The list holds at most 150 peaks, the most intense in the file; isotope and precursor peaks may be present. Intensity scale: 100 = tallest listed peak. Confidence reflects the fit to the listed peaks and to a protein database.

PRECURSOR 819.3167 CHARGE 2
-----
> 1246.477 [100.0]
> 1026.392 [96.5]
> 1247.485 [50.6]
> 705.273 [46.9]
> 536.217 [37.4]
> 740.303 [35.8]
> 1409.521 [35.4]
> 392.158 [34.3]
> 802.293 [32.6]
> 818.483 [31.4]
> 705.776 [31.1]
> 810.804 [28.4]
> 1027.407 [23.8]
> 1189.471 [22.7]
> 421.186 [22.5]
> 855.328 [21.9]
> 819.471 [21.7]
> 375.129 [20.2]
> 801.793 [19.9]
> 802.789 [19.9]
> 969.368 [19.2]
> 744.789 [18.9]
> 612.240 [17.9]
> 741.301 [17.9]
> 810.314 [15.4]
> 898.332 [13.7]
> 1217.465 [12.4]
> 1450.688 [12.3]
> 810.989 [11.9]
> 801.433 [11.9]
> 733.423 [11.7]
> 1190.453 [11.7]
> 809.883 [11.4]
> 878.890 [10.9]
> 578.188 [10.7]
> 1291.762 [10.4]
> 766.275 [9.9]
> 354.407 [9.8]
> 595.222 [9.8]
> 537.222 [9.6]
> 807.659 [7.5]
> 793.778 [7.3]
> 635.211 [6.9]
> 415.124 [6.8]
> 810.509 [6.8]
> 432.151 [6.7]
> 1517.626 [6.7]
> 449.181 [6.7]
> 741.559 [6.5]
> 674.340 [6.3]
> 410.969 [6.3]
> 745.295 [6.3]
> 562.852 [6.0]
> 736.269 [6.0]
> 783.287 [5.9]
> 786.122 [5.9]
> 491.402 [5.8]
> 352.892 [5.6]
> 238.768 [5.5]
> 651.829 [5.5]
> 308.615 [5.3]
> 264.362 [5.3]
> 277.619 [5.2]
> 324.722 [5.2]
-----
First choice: NNYGYGNDGFDDRM, high, 99%
Modified residues: none | Molecular formula: C68H92N20O26S | Theoretical neutral mass: 1636.6212 Da | Error: -1.5 ppm | Explained intensity: 66% | Bonds covered: 10 of 13 | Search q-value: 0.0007 | Protein: Heterogeneous nuclear ribonucleoprotein H3 (HNRNPH3, P31942) | Observed mass: 1636.619 Da
Annotated peaks: 375.129 b3-17 | 392.158 b3 | 421.186 y3 | 432.151 b4-17 | 449.181 b4 | 536.217 y4 | 537.222 y4 M+1 | 595.222 y10^2 | 612.240 b5 | 705.273 y12^2 | 705.776 y12^2 M+1 | 736.269 b13-17^2 | 740.303 y6 | 741.301 y6 M+1 | 744.789 b13^2 | 745.295 b13^2 M+1 | 766.275 b7-17 | 810.314 prec-18^2 | 810.804 prec-17^2 | 855.328 y7 | 898.332 b8 | 969.368 y8 | 1026.392 y9 | 1189.471 y10 | 1217.465 b11 | 1246.477 y11 | 1247.485 y11 M+1 | 1409.521 y12

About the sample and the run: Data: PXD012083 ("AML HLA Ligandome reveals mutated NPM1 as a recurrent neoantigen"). The sample derives from Homo sapiens. Recorded for this sample: material: peripheral blood mononuclear cells; clinical group: acute myeloid leukemia; extract: HLA-bound peptides (immunoprecipitation). Was there a digestion step? No, the peptides were measured without protease treatment. Fragmentation = CID.